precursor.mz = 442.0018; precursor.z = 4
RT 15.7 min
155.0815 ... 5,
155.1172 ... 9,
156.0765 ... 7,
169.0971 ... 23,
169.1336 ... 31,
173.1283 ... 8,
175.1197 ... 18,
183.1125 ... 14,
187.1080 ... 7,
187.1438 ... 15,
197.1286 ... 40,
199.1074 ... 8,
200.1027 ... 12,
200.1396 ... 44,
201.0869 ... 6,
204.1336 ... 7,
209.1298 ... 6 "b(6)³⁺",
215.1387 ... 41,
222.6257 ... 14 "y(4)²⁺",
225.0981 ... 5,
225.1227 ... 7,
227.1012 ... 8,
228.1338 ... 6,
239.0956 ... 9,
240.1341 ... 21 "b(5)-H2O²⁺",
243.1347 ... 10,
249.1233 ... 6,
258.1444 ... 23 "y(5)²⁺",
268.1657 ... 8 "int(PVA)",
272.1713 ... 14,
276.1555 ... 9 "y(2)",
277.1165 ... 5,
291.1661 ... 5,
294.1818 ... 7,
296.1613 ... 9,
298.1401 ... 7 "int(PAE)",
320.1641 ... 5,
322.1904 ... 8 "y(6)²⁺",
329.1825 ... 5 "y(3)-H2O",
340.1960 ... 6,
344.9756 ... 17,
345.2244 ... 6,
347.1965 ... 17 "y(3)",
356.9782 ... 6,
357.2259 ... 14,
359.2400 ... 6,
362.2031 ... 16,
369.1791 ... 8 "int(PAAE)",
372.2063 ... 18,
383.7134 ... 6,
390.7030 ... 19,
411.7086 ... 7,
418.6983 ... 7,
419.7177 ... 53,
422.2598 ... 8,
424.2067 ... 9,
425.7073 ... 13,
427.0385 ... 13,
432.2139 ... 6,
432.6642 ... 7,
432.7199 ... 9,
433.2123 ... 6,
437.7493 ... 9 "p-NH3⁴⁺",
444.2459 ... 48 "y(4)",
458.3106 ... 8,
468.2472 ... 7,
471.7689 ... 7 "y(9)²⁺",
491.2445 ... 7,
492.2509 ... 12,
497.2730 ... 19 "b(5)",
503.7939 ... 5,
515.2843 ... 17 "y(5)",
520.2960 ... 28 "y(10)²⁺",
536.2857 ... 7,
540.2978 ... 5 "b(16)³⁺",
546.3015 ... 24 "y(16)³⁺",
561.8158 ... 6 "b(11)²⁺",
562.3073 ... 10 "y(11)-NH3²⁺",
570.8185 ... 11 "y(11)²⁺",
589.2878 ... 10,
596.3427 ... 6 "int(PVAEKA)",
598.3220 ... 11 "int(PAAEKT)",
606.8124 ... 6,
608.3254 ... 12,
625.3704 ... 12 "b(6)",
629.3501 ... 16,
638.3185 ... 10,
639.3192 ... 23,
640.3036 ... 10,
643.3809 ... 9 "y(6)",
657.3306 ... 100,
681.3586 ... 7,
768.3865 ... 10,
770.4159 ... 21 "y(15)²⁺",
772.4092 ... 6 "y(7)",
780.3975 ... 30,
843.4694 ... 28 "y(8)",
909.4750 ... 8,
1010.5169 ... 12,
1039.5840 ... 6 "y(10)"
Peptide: KPAAEKTPVAEKAPAEK, firm
Modifications: none
Molecular formula: C78H133N21O25
Protein match: Histone H2B (LOC104224777, A0A1U7WKK1)
Position in protein: 13-29
Residues the ladder does not order: A3-E5

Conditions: The biological material was derived from Nicotiana benthamiana. The enzyme used for digestion was trypsin. Fragmentation: HCD; instrument: Q Exactive.